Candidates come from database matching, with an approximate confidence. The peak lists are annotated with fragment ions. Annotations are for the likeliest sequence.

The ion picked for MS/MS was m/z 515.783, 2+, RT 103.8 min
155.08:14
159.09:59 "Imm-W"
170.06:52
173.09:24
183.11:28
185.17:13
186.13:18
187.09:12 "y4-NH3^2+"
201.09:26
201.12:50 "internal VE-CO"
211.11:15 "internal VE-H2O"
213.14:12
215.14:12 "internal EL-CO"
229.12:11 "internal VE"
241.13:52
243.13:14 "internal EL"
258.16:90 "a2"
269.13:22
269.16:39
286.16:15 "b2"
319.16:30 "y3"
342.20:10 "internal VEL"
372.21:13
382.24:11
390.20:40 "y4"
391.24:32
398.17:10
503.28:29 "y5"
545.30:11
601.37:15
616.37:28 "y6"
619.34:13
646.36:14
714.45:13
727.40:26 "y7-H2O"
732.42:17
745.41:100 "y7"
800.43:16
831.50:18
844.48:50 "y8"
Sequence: WVELLAGDK, secure, 99%
Modifications: none; Chemical formula: C48H75N11O14; Calculated monoisotopic mass: 1029.5495 Da; Residues whose order the peaks leave open: G7-K9

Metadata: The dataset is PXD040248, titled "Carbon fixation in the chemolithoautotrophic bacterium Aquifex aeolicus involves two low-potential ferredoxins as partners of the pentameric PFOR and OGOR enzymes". Organism: Aquifex aeolicus. Conditions of this sample: strain: VF5; material: cells; medium: SME mineral medium with thiosulfate under H2/CO2; time: late exponential phase; extract: total protein extract (5% SDS), S-Trap digestion. Proteolysis was carried out with trypsin. Spectra from Q Exactive, fragmentation method HCD.